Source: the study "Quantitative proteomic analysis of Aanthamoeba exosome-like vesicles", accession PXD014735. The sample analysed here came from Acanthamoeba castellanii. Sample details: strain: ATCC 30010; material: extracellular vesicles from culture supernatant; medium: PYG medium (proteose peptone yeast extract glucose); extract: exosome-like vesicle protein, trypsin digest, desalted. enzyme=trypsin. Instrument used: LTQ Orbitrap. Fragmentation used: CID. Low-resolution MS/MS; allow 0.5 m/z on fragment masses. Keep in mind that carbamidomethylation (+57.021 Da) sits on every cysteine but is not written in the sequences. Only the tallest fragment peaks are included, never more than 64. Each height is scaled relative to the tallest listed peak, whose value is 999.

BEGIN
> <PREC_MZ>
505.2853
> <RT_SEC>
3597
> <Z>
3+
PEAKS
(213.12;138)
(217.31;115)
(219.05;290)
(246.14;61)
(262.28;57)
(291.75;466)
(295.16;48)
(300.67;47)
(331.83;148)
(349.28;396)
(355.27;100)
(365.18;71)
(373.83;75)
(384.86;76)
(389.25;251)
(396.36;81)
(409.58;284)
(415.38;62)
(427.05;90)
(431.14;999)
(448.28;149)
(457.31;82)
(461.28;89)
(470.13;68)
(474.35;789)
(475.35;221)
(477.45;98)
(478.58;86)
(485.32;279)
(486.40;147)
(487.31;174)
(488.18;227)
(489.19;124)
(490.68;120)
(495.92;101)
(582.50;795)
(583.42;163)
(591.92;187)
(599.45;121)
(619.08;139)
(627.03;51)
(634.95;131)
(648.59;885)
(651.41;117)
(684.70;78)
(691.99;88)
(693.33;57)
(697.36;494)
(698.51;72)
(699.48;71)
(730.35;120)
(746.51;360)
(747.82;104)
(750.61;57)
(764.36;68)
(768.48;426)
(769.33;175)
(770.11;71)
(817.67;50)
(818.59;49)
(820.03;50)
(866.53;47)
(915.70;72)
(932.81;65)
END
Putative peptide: AFLGIPFADPPLGAK 98%
Monoisotopic mass: 1512.8341 Da
Precursor error: +0.0 ppm
Explained intensity: 50%
From protein: Carboxylic ester hydrolase (ACA1_183640, L8H9L6)
Residues: 51-65
Annotation: 219.05 is b2, 291.75 is y6^2, 349.28 is y7^2, 373.83 is b7^2, 384.86 is y8^2, 389.25 is b4, 409.58 is b8^2, 485.32 is y5, 582.50 is y6, 583.42 is y6 M+1, 591.92 is y12^2, 599.45 is b6, 648.59 is y13^2, 697.36 is y7, 698.51 is y7 M+1, 746.51 is b7, 768.48 is y8, 769.33 is y8 M+1, 817.67 is b8, 915.70 is y9